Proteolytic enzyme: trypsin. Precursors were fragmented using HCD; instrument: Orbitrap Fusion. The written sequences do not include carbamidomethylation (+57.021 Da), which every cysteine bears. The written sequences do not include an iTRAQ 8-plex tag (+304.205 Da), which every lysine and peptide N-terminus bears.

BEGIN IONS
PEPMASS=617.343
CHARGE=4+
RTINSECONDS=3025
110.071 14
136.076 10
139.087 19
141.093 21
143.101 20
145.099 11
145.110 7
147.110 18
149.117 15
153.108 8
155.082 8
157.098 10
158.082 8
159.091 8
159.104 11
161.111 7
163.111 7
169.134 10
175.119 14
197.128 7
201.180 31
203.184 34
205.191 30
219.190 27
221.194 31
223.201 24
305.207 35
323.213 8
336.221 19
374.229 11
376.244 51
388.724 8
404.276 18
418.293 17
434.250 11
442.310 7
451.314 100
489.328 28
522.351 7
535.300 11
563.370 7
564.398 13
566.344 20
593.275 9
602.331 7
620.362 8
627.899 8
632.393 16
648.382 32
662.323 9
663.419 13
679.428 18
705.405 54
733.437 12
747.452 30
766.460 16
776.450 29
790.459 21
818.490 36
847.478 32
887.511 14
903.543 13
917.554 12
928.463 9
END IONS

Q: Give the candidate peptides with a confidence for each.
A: AITDAAM(+15.99)M(+15.99)AEELKK, 99%

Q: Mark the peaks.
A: {"451.31": "y1", "705.41": "b4", "376.24": "b1", "847.48": "b6", "776.45": "b5", "489.33": "b2", "663.42": "y6^2", "627.90": "y5^2", "563.37": "y4^2", "442.31": "y2^2"}

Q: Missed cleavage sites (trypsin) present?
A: Yes, 1: after K13.